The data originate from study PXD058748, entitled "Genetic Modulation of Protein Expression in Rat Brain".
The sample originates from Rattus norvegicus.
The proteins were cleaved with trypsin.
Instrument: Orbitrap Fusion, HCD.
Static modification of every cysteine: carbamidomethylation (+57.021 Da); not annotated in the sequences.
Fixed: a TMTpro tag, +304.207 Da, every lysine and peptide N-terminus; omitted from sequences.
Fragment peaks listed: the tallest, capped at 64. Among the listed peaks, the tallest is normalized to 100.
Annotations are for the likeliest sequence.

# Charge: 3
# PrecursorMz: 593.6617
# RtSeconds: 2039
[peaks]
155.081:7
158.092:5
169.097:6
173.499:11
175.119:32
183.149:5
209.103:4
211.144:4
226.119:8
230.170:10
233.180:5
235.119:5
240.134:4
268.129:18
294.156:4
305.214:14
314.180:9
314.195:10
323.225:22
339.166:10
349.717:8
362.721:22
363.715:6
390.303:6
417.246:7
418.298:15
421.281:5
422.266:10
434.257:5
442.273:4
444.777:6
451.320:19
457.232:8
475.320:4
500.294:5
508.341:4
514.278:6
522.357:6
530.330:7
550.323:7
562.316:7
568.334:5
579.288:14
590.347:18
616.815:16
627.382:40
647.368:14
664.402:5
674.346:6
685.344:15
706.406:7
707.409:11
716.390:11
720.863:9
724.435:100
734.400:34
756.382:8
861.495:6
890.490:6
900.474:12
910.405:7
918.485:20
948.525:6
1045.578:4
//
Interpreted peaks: 175.119 (y1) | 417.246 (y3) | 530.330 (y4) | 627.382 (y5) | 314.195 (y5^2+) | 724.435 (y6) | 362.721 (y6^2+) | 861.495 (y7) | 948.525 (y8) | 1045.578 (y9) | 418.298 (b1) | 475.320 (b2) | 590.347 (b3) | 647.368 (b4) | 734.400 (b5) | 918.485 (b7) | 158.092 (y1-NH3) | 707.409 (y6-NH3) | 716.390 (b5-H2O) | 900.474 (b7-H2O) | 390.303 (a1) | 706.406 (a5) | 890.490 (a7) | 183.149 (int(PI-CO)) | 211.144 (int(PI)) | 235.119 (int(HP)) | 421.281 (int(PPIL)) | 550.323 (int(PPILE)) | 305.214 (whole tag)
Top hit: IGDGSPSHPPILER
Confidence: firm, 99%
PTMs: only the fixed ones
Mass error: -0.8 ppm
Matched intensity: 59%
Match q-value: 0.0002
Organism: Rattus norvegicus
Measured neutral mass: 1777.963 Da
Order taken from the database: L12-E13